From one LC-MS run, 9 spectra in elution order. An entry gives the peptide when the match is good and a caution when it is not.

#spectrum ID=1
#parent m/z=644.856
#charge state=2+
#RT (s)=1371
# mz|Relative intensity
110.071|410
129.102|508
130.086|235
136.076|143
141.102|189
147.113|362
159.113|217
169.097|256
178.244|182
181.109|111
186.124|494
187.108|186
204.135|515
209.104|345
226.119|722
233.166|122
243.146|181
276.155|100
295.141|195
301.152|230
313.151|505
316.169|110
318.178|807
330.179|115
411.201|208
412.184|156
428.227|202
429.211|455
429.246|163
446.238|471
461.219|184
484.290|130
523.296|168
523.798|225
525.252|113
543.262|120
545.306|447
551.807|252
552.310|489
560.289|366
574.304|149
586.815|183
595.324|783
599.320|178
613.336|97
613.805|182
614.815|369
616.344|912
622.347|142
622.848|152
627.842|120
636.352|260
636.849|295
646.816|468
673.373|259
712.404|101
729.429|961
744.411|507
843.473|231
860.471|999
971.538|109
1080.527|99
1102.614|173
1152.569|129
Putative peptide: VSGK[+57.0215]MLAVQNGK (prob. 90%)
Peak identities: 860.471 (y8), 729.429 (y7), 616.344 (y6), 318.178 (y3), 595.324 (y11++), 226.119 (b3-H2O), 204.135 (y2), 129.102 (y1-H2O), 744.411 (b7), 186.124 (y2-H2O), 446.238 (y4), 429.211 (y4-NH3), 545.306 (y5), 560.289 (b5), 147.113 (y1), 673.373 (b6), 169.097 (b2-H2O), 551.807 (y10++), 130.086 (y1-NH3), 843.473 (b8), 301.152 (y3-NH3), 159.113 (a2), 428.227 (y4-H2O), 187.108 (b2), 461.219 (int(SGK[+57.0215]M)), 586.815 (y11-NH3++), 243.146 (int(GK[+57.0215])), 599.320 (y6-NH3), 1102.614 (y10), 523.296 (y9++), 429.246 (b4), 543.262 (b5-NH3), 330.179 (int(SGK[+57.0215])), 316.169 (int(MLA)), 971.538 (b9), 712.404 (y7-NH3)

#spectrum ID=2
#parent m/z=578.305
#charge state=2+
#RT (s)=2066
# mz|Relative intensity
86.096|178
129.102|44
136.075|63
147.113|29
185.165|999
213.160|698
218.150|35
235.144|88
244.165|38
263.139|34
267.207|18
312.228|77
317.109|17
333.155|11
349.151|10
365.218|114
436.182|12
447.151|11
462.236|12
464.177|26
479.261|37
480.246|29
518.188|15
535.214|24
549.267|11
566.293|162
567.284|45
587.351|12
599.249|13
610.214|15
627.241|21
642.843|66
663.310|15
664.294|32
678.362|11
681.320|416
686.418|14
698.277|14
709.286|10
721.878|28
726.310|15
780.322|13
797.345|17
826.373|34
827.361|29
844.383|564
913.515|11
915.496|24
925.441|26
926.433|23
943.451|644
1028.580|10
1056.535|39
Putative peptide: VIVYN[+0.9840]SNFAK (prob. 90%) / VIVYNSN[+0.9840]FAK (prob. 5%)
Same sequence; the site is what is uncertain.
Peak identities (best match): 185.165 (a2), 213.160 (b2), 943.451 (y8), 844.383 (y7), 681.320 (y6), 86.096 (immonium L/I), 566.293 (y5), 365.218 (y3), 235.144 (int(VY-CO)), 312.228 (b3), 136.075 (immonium Y), 129.102 (y1-H2O), 1056.535 (y9), 479.261 (y4), 218.150 (y2), 826.373 (y7-H2O), 263.139 (int(VY)), 664.294 (y6-NH3), 147.113 (y1), 827.361 (y7-NH3), 925.441 (y8-H2O), 464.177 (int(N[+0.9840]SNF)), 926.433 (y8-NH3), 317.109 (int(N[+0.9840]SN)), 663.310 (y6-H2O), 462.236 (y4-NH3), 333.155 (int(NFA)), 549.267 (y5-NH3), 349.151 (int(SNF))

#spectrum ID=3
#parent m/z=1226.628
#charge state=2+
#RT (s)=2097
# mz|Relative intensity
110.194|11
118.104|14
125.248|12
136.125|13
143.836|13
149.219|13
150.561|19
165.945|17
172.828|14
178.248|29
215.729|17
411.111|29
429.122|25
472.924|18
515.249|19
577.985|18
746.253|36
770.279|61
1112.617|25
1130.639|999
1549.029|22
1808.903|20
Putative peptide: unknown

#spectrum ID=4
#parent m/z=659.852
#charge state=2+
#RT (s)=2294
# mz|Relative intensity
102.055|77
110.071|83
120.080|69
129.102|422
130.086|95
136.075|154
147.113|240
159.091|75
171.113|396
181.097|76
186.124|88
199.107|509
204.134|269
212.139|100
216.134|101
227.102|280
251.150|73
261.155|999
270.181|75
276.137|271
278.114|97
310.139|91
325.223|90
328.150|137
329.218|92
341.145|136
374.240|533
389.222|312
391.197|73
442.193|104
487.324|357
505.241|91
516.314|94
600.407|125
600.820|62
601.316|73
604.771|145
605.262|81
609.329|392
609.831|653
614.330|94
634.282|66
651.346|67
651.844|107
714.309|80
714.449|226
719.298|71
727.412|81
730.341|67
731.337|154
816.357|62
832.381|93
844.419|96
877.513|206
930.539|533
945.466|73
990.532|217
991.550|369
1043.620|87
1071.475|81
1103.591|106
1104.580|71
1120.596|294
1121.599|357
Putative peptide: TPENYNILIGGK (prob. 99%)
Peak identities: 261.155 (y3), 374.240 (y4), 199.107 (b2), 129.102 (y1-H2O), 171.113 (a2), 609.329 (y11++), 991.550 (y9), 487.324 (y5), 1121.599 (y10 isotope), 1120.596 (y10), 227.102 (int(PE)), 204.134 (y2), 147.113 (y1), 714.449 (y7), 877.513 (y8), 136.075 (immonium Y), 731.337 (int(PENYNI)), 328.150 (b3), 341.145 (int(PEN)), 600.407 (y6), 651.844 (p-NH3++ isotope), 442.193 (b4), 278.114 (int(NY)), 130.086 (y1-NH3), 832.381 (b7), 310.139 (b3-H2O), 505.241 (int(NYNI)), 186.124 (y2-H2O), 102.055 (immonium E), 181.097 (b2-H2O), 391.197 (int(YNI)), 601.316 (y11-NH3++ isotope), 945.466 (b8), 719.298 (b6), 651.346 (p-NH3++), 600.820 (y11-NH3++)

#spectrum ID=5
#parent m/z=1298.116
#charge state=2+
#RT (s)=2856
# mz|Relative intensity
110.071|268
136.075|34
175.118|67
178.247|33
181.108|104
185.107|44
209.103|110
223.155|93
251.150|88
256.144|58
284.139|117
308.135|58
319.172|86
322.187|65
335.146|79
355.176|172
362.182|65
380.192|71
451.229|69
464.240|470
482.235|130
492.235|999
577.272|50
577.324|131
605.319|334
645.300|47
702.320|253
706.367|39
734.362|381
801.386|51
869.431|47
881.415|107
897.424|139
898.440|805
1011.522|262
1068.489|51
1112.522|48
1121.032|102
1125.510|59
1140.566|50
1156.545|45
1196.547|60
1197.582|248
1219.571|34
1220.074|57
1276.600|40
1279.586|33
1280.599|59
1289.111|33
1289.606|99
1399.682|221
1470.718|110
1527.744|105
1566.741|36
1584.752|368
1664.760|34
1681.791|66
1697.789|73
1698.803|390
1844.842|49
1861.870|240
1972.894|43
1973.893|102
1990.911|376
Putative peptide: [+26.0157]-WAAHIEYNGGATTGELPVGYYGSR (prob. 90%)
Peak identities: 492.235 (b4), 898.440 (y8), 464.240 (a4), 1698.803 (y17), 734.362 (b6), 1990.911 (y19), 1584.752 (y16), 605.319 (b5), 110.071 (immonium H), 1011.522 (y9), 702.320 (y6), 1197.582 (y11), 1861.870 (y18), 1399.682 (y13), 355.176 (b3), 897.424 (b7), 577.324 (a5), 482.235 (y4), 284.139 (b2), 1470.718 (y14), 209.103 (int(AH)), 881.415 (y8-NH3), 1527.744 (y15), 181.108 (int(AH-CO)), 1973.893 (y19-NH3), 1121.032 (y21++), 1289.606 (p-NH3++), 223.155 (int(HI-CO)), 251.150 (int(HI)), 319.172 (y3), 1697.789 (b16), 380.192 (int(HIE)), 451.229 (int(AHIE)), 175.118 (y1), 1681.791 (y17-NH3), 362.182 (int(HIE-H2O)), 322.187 (int(AHI)), 1196.547 (b11), 1125.510 (b10), 256.144 (a2), 1068.489 (b9), 801.386 (y7), 1140.566 (y10), 1844.842 (y18-NH3), 1112.522 (y21-NH3++), 869.431 (a7), 645.300 (y5), 1156.545 (y22++), 185.107 (a1), 1972.894 (y19-H2O), 706.367 (a6), 1566.741 (y16-H2O), 136.075 (immonium Y), 1279.586 (b12-H2O), 1289.111 (p-H2O++)

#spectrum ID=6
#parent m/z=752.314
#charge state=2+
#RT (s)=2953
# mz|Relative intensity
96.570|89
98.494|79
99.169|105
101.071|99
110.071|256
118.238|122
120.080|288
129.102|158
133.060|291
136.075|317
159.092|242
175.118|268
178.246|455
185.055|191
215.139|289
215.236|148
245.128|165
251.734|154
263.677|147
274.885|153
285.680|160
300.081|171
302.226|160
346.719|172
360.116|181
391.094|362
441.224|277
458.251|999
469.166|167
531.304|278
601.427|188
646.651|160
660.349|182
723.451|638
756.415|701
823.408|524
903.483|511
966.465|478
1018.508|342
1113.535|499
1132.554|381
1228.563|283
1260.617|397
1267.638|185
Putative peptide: DC[+57.0215]DFE[+14.0157]YEGWIR (prob. 90%)
Peak identities: 823.408 (y6), 1113.535 (y8), 966.465 (y7), 391.094 (b3), 136.075 (immonium Y), 120.080 (immonium F), 1228.563 (y9), 531.304 (y4), 175.118 (y1), 159.092 (immonium W), 660.349 (y5)

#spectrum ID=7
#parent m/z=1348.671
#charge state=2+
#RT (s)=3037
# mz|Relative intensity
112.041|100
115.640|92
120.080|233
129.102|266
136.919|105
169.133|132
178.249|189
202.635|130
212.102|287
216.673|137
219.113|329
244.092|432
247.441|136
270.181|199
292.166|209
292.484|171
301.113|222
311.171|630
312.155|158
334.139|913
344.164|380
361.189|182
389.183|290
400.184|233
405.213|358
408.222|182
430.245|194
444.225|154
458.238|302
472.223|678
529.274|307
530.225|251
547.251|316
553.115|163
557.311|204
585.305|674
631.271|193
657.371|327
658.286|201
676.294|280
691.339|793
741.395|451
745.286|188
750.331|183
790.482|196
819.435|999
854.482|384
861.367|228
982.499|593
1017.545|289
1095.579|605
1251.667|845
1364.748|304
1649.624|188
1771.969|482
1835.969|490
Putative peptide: FADVNEGQPVM[+15.9949]QIGVLYKPNVFAGS (prob. 90%)
Peak identities: 819.435 (y8), 334.139 (b3), 1251.667 (y12), 691.339 (y7), 472.223 (int(QPVM[+15.9949])), 585.305 (int(PVM[+15.9949]QI)), 311.171 (int(PNV)), 1095.579 (y10), 982.499 (y9), 1835.969 (y17), 1771.969 (y17-CH4SO), 244.092 (int(NE)), 344.164 (int(PVM[+15.9949])), 219.113 (b2), 547.251 (b5), 529.274 (int(PNVFA)), 1364.748 (y13), 458.238 (int(PNVF)), 389.183 (int(M[+15.9949]QI)), 212.102 (int(PN)), 676.294 (b6), 530.225 (b5-NH3), 120.080 (immonium F), 400.184 (int(ADVN)), 861.367 (b8), 301.113 (int(NEG)), 292.166 (int(YK)), 658.286 (b6-H2O), 270.181 (int(IGV)), 361.189 (int(NVF))

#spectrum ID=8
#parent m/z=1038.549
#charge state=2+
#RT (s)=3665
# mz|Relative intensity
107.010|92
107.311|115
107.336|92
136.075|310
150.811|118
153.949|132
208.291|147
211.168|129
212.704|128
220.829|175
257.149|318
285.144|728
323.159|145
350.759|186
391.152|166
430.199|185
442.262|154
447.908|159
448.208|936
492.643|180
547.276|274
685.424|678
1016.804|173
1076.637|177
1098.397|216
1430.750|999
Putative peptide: [+42.0106]-EIYVVPEEYNLPNLTLK (prob. 40%) / anything else (prob. 60%)
Peak identities: 1430.750 (y12), 448.208 (b3), 285.144 (b2), 685.424 (y6), 257.149 (a2), 136.075 (immonium Y), 547.276 (b4), 430.199 (b3-H2O), 442.262 (int(NLTL))

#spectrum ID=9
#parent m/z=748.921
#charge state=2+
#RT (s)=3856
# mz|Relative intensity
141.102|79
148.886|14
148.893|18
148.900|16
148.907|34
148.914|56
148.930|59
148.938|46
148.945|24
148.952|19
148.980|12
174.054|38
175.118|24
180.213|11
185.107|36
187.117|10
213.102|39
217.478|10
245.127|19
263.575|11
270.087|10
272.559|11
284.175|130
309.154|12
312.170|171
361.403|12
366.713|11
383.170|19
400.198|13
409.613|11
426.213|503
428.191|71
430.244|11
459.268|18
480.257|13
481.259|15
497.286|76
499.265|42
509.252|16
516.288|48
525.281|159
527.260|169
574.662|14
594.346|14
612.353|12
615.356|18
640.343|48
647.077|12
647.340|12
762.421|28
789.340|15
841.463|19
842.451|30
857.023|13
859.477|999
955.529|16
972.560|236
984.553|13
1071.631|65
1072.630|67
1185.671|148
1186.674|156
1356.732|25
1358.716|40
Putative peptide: [+26.0157]-VWNVIPFVGAGVGR (prob. 90%)
Peak identities: 859.477 (y9), 426.213 (b3), 972.560 (y10), 312.170 (b2), 525.281 (b4), 1186.674 (y12 isotope), 1185.671 (y12), 284.175 (a2), 497.286 (a4), 1072.630 (y11 isotope), 1071.631 (y11), 516.288 (y6), 499.265 (y6-NH3), 842.451 (y9-NH3), 762.421 (y8), 175.118 (y1), 245.127 (int(PF)), 615.356 (y7), 459.268 (y5), 955.529 (y10-NH3), 400.198 (int(WNV)), 430.244 (y9++)

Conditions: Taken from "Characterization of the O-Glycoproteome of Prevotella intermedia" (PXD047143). The sample material stems from Prevotella intermedia ATCC 25611 = DSM 20706. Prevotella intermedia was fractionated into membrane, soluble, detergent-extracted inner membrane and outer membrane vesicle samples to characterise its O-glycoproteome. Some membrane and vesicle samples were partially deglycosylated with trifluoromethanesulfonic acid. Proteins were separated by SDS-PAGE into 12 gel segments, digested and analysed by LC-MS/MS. Proteolysis was carried out with trypsin. Tandem mass spectra were obtained on Orbitrap Fusion Lumos.